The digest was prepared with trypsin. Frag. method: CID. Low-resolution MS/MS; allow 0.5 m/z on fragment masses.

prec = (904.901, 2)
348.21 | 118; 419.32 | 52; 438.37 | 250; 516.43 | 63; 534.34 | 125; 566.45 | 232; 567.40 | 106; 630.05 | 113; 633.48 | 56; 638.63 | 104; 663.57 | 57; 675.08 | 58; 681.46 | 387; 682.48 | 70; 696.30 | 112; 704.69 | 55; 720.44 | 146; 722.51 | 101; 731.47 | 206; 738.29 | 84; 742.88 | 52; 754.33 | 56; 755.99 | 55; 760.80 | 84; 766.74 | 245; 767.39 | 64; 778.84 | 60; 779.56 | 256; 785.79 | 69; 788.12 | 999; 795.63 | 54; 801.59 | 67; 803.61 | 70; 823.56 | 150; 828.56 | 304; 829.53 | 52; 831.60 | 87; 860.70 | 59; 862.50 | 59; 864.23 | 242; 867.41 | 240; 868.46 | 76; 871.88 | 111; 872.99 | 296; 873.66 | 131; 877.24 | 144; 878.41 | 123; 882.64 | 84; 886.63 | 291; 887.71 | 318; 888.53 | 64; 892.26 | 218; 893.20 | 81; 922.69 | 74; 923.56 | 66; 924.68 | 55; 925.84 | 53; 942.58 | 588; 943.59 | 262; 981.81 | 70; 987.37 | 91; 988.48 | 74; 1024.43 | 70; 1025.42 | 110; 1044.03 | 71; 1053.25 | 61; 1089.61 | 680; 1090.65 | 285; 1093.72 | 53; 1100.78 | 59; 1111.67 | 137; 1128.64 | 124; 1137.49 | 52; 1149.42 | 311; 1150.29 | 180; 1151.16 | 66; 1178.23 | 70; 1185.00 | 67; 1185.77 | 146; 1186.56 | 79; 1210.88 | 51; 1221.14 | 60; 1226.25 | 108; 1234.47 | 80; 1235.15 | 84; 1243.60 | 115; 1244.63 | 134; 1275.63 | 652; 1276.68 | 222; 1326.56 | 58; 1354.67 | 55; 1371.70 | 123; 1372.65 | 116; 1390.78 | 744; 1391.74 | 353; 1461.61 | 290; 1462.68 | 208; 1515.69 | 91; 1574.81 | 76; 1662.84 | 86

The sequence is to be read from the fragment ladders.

A neutral mass of 1807.787 Da follows from the precursor at m/z 904.901 with charge 2+.

y series | from C-terminus | start H2O + H+ (19.018):
y 438.37: +419.35 = a gap of unknown composition
y 566.45: +128.08 = K/Q
y 681.46: +115.01 = D
y 828.56: +147.10 = F
y 942.58: +114.02 = N
y 1089.61: +147.03 = possibly F, or M(+15.99)
y 1275.63: +186.02 = W
y 1390.78: +115.15 = D
y 1461.61: +70.83 = A
y 1574.81: +113.20 = L/I
Delta mass, final y ion to intact peptide (MH+): 233.98 = a gap of unknown composition

b ions, from the N-terminus, starting at a proton (1.007):
b 348.21: +347.20 = a gap of unknown composition
b 419.32: +71.11 = A
b 534.34: +115.02 = D
b 720.44: +186.10 = W
b 867.41: +146.97 = possibly F, or M(+15.99)
b 1128.64: +261.23 = a gap consistent with F + N, or M(+15.99) + N
b 1243.60: +114.96 = D
b 1371.70: +128.10 = K/Q
b 1515.69: +143.99 = a gap consistent with G + S
b 1662.84: +147.15 = F
Gap between the last b ion and the whole peptide (MH+, less water): 127.94 = K/Q

Combined: [233.98 Da]LADW[146.97 Da]NFD(K/Q)[143.99 Da]F(K/Q). These steps give only the mass of each gap. Read L as L or I.

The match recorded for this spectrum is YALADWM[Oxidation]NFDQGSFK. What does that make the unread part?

233.98 Da is YA, whose residues add up to 234.100.
146.97 Da is M[Oxidation], whose residues add up to 147.035.
143.99 Da is GS, whose residues add up to 144.053.
The peptide's calculated mass is 1807.788 Da.

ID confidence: 0.99
Annotation:
- y_4, 438.37
- y_5, 566.45
- y_6, 681.46
- y_7, 828.56
- y_8, 942.58
- y_9, 1089.61
- y_10, 1275.63
- y_10++, 638.63
- y_11, 1390.78
- y_12, 1461.61
- y_12++, 731.47
- y_13, 1574.81
- y_13++, 788.12
- y_14++, 823.56
- b_3, 348.21
- b_4, 419.32
- b_5, 534.34
- b_6, 720.44
- b_7, 867.41
- b_9, 1128.64
- b_10, 1243.60
- b_11, 1371.70
- b_13, 1515.69
- b_14, 1662.84
- b_5-H2O, 516.43
- b_9-NH3, 1111.67
- b_11-NH3, 1354.67
- y_5 iso1, 567.40
- y_6 iso1, 682.48
- y_7 iso1, 829.53
- b_7 iso1, 868.46
- y_8 iso1, 943.59
- y_9 iso1, 1090.65
- y_10 iso1, 1276.68
- y_11 iso1, 1391.74
- y_12 iso1, 1462.68